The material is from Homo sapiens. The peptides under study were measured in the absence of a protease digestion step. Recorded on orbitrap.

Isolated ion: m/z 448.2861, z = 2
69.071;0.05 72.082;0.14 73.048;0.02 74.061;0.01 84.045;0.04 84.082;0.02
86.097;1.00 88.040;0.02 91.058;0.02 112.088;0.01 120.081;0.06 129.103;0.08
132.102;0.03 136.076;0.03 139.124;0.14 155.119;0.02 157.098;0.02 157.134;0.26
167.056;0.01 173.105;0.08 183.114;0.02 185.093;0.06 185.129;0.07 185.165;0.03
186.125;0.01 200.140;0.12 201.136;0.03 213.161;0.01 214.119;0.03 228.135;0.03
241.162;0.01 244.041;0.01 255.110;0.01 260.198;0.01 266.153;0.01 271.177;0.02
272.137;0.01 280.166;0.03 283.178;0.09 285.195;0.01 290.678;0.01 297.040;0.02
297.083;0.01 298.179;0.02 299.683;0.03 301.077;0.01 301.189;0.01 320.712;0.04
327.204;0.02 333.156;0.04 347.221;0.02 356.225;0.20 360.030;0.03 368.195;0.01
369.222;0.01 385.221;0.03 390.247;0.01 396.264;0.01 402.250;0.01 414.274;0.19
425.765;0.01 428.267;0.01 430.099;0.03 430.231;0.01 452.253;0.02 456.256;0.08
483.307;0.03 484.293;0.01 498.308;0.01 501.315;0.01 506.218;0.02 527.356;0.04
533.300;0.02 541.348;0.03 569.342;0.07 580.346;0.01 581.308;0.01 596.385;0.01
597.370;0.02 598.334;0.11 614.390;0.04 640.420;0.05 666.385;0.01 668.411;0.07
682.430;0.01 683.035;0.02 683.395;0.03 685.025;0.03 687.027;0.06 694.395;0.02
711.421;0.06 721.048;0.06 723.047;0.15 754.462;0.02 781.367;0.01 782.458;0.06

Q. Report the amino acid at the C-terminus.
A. That is leucine or isoleucine (L/I).

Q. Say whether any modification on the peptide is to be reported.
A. No modifications to list.

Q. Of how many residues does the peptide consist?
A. 9 residues long.

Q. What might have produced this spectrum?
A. ALPSLPGKI 0.99

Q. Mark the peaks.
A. 84.082: imm K-NH3, 86.097: imm L/I, 132.102: y(1), 157.098: int PS-CO, 157.134: a(2), 185.093: int PS, 185.129: b(2), 186.125: int GK, 260.198: y(2), 280.166: int LPS-H2O, 283.178: int PGK, 298.179: int LPS, 347.221: y(7)-H2O++, 356.225: y(7)++, 396.264: y(4)-H2O, 414.274: y(4), 452.253: int PSLPG, 527.356: y(5), 580.346: int PSLPGK, 596.385: y(6)-H2O, 597.370: y(6)-NH3, 614.390: y(6)

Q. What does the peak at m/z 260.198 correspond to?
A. Identity of m/z 260.198: y(2) - the last 2 residues (KI), charge 1+.